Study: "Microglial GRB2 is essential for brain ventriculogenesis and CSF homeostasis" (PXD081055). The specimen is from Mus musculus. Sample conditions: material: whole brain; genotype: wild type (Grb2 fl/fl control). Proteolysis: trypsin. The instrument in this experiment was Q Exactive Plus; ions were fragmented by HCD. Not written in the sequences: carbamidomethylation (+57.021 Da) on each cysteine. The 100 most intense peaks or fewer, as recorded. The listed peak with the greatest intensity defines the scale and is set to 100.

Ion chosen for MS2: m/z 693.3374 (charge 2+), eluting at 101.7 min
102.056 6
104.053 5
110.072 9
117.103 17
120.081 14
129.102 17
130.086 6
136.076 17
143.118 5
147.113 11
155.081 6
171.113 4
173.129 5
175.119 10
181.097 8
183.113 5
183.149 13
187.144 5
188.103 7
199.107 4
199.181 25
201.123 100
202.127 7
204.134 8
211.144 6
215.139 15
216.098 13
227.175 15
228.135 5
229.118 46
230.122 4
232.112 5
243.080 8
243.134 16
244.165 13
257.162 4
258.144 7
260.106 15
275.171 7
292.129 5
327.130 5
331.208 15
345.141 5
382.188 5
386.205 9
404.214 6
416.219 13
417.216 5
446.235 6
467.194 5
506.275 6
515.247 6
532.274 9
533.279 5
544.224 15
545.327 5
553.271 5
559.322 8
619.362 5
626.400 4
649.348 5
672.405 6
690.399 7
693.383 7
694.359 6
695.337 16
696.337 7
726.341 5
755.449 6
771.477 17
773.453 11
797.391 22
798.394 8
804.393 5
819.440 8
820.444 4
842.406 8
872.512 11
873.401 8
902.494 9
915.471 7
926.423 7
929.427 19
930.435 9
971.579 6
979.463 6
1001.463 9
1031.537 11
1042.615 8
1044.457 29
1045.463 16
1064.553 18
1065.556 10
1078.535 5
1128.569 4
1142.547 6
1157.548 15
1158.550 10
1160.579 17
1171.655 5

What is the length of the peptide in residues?
It contains 11 residues.

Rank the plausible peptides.
DIIDSFYQEQK
Est. probability: 0.90

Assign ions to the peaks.
Imm-E at 102.056; Imm-F at 120.081; y1-H2O+ at 129.102; y1-NH3+ at 130.086; Imm-Y at 136.076; y1+ at 147.113; a2+ at 201.123; a2+ M+1 at 202.127; b2+ at 229.118; b2+ M+1 at 230.122; y2-H2O+ at 257.162; y2-NH3+ at 258.144; y2+ at 275.171; y3-H2O+ at 386.205; y3+ at 404.214; y4-NH3+ at 515.247; y4+ at 532.274; y4+ M+1 at 533.279; y5+ at 695.337; y5+ M+1 at 696.337; y6+ at 842.406; y8+ at 1044.457; y8+ M+1 at 1045.463; y9+ at 1157.548; y9+ M+1 at 1158.550

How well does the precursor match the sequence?
The error is +6.6 ppm, given a calculated m/z of 693.3328.